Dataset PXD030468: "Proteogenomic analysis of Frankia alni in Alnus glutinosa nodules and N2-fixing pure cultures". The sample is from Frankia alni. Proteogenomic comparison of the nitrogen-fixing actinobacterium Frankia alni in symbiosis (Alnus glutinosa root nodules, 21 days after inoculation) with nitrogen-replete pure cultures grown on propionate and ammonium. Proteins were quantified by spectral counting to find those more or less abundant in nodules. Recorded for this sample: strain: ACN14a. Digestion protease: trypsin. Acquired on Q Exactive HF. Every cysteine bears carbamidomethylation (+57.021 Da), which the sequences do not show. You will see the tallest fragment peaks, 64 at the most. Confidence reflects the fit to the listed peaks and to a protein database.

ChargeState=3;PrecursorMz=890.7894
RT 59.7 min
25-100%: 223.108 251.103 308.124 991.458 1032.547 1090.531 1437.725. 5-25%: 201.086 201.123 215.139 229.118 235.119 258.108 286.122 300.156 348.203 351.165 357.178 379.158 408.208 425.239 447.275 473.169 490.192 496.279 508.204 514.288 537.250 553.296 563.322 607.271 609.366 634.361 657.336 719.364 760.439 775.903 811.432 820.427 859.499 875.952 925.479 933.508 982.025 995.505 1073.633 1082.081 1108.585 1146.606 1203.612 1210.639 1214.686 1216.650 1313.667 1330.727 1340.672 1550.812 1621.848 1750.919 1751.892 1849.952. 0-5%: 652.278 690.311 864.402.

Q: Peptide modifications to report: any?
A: No modification to report.

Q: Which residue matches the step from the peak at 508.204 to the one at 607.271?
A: The residue mass of valine (V) is 99.068, which matches the gap of 99.067.

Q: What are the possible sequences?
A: SYGAEVTIVEALPHLVPLEDESSSK
Confidence: confident
Could also be: none

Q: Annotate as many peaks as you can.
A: 223.11 = a2, 1437.73 = y13, 991.46 = y9, 308.12 = b3, 1032.55 = y19^2, 251.10 = b2, 1090.53 = y10, 719.36 = y13^2, 925.48 = y17^2, 1082.08 = y20^2, 1210.64 = y23^2, 1203.61 = y11, 982.03 = y18^2, 490.19 = b5-H2O, 508.20 = b5, 1146.61 = y21^2, 235.12 = int(PH), 379.16 = b4, 258.11 = int(GAE), 300.16 = int(AEV), 357.18 = int(GAEV), 875.95 = y16^2, 215.14 = int(TI), 1550.81 = y14, 1340.67 = y12, 229.12 = int(EV), 408.21 = y4, 447.28 = int(PHLV), 811.43 = y15^2, 351.17 = a4, 1621.85 = y15, 537.25 = y5, 1849.95 = y17, 201.12 = int(VT), 201.09 = int(AE), 607.27 = b6, 348.20 = int(LPH), 775.90 = y14^2, 690.31 = b7-H2O, 652.28 = y6

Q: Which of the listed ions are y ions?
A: y4, y5, y6, y9, y10, y11, y12, y13, y14, y15, y16, y17, y18, y19, y20, y21 and y23.

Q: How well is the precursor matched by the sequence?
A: Against the calculated m/z of 890.7885, the error is +1.0 ppm.